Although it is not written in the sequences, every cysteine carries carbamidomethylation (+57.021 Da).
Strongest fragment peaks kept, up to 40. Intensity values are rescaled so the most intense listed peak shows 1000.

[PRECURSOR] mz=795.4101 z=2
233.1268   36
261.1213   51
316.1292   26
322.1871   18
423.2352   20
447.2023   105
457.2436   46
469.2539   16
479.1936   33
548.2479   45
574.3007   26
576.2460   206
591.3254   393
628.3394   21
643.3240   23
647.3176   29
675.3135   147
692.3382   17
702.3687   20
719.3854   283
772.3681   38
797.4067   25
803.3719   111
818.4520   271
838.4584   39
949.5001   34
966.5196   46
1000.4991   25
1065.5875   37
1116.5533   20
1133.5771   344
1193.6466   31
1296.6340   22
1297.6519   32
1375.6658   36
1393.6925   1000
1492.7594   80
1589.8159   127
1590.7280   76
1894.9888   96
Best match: PVPYWEVQPATFR
Assignment confidence: 99%
Molecular formula: C77H108N18O19; Theoretical neutral mass: 1588.8038 Da; Error: +1.2 ppm; Explained intensity: 85%; Backbone bonds with an ion: 10 of 12; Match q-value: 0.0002; Protein's organism: Homo sapiens; Neutral mass: 1588.806 Da; Peptide ends: one end was not made by the enzyme
Peak identities:
- y2, 322.1871
- y3, 423.2352
- y5, 591.3254
- y6, 719.3854
- y7, 818.4520
- y9, 1133.5771
- y10, 1296.6340
- y11, 1393.6925
- y12, 1492.7594
- b4, 457.2436
- b5, 643.3240
- b6, 772.3681
- y5-17, 574.3007
- y9-17, 1116.5533
- precursor, 1589.8159
- internal-PY-28, 233.1268
- internal-PY, 261.1213
- internal-WE, 316.1292
- internal-PYW, 447.2023
- internal-YWE, 479.1936
- internal-PYWE, 576.2460
- internal-PYWEV, 675.3135
- internal-PYWEVQ, 803.3719

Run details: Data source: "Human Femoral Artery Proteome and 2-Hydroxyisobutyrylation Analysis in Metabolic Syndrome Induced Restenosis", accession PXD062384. The material is from Homo sapiens. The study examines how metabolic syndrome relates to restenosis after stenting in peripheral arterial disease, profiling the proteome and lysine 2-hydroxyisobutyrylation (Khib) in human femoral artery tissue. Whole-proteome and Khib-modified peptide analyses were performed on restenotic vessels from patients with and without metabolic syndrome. Protein cleavage by trypsin. The measurements were made on timsTOF Pro. Fragment peaks have been charge-reduced to 1+ wherever their charge could be determined.